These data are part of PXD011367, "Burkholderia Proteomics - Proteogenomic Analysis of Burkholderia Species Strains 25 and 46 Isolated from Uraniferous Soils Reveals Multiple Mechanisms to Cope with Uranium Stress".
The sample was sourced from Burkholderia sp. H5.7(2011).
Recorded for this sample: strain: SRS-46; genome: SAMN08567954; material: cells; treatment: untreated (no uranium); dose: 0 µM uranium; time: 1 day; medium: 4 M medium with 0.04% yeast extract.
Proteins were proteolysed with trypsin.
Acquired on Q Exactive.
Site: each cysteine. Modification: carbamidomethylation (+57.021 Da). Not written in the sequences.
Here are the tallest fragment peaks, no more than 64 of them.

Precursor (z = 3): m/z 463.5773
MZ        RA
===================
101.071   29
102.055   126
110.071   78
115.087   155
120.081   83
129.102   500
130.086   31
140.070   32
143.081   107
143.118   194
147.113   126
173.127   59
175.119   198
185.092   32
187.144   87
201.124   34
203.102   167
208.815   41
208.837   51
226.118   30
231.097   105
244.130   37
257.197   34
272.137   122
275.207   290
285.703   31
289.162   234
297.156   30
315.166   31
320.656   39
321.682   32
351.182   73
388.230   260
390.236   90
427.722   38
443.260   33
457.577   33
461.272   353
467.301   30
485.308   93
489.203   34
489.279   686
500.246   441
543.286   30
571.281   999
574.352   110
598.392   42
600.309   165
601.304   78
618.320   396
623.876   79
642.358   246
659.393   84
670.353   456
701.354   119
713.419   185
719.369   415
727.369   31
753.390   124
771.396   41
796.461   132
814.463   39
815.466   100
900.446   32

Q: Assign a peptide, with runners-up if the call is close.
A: LRDDAVTETVNR (confidence 0.99)

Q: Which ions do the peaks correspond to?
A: 175.119: y1+, 289.162: y2+, 388.230: y3+, 489.279: y4+, 618.320: y5+, 719.369: y6+, 500.246: b4+, 571.281: b5+, 670.353: b6+, 771.396: b7+, 900.446: b8+, 272.137: y2-NH3+, 600.309: y5-H2O+, 701.354: y6-H2O+, 351.182: y6-H2O++, 753.390: b7-H2O+, 543.286: a5+, 642.358: a6+, 457.577: p-H2O+++, 173.127: int(VT-CO), 201.124: int(VT), 203.102: int(TE-CO), 231.097: int(TE), 297.156: int(TVN-H2O), 315.166: int(TVN), 102.055: imm E